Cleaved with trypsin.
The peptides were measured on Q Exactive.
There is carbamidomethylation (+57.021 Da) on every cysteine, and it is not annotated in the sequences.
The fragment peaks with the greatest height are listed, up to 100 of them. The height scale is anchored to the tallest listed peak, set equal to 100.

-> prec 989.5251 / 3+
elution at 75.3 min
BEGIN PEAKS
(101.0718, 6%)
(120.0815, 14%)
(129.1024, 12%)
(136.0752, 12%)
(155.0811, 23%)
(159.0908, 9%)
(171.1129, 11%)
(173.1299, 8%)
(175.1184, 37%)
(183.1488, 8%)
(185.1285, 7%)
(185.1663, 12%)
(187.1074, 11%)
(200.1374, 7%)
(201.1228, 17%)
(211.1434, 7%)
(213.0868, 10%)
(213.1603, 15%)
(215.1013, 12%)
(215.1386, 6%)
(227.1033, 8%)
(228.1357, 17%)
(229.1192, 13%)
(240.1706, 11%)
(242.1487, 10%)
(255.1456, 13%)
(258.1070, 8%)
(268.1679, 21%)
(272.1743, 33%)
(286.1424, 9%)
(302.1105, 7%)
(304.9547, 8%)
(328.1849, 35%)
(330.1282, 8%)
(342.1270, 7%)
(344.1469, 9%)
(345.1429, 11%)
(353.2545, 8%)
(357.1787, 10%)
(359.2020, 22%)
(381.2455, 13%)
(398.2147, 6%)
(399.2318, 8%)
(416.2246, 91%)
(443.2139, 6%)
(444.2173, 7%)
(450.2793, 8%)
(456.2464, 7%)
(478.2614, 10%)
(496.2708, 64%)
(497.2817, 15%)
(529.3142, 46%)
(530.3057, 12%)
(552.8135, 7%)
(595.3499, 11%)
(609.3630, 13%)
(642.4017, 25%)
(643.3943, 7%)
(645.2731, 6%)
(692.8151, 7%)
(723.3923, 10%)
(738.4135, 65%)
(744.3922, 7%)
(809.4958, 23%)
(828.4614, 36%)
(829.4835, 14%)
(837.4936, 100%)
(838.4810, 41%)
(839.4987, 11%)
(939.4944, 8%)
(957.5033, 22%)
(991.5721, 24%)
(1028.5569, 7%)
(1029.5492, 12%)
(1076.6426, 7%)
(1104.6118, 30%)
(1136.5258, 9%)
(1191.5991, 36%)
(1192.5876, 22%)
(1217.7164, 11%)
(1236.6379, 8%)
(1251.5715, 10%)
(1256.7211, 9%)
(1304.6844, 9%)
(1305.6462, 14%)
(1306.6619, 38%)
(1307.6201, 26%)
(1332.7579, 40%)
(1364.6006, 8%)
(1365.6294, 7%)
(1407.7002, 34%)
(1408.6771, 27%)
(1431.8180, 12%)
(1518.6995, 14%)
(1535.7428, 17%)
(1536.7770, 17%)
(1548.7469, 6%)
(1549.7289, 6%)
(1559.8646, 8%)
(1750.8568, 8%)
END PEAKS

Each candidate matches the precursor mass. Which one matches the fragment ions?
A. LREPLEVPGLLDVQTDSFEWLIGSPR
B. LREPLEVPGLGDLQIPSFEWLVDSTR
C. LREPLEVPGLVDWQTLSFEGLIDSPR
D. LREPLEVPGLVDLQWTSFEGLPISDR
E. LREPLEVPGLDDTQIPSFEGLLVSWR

Pick A, LREPLEVPGLLDVQTDSFEWLIGSPR. Matched b and y ions per candidate: 23 for A, 7 for B, 10 for C, 11 for D and 7 for E.

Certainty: 99%
Ion assignments:
mz,ion
101.07,imm(Q)
120.08,imm(F)
155.08,internal-PG
159.09,imm(W)
171.11,internal-GL
175.12,y1
183.15,internal-PL-CO
187.11,internal-DV-CO
200.14,internal-VQ-CO
201.12,internal-EV-CO
211.14,internal-PL
215.10,internal-DV
227.10,internal-EP
228.14,internal-VQ
229.12,internal-EV
255.15,y2-NH3
272.17,y2
328.18,internal-LDV
345.14,internal-QTD
359.20,y3
398.21,y4-H2O
399.23,b3
416.22,y4
456.25,internal-LDVQ
529.31,y5
552.81,b10++
609.36,b5
642.40,y6
738.41,b6
828.46,y7
837.49,b7
939.49,y8-H2O
957.50,y8
991.57,b9
1191.60,y10
1217.72,b11
1304.68,b23++
1306.66,y11
1332.76,b12
1407.70,y12
1431.82,b13
1518.70,y13-NH3
1535.74,y13
1559.86,b14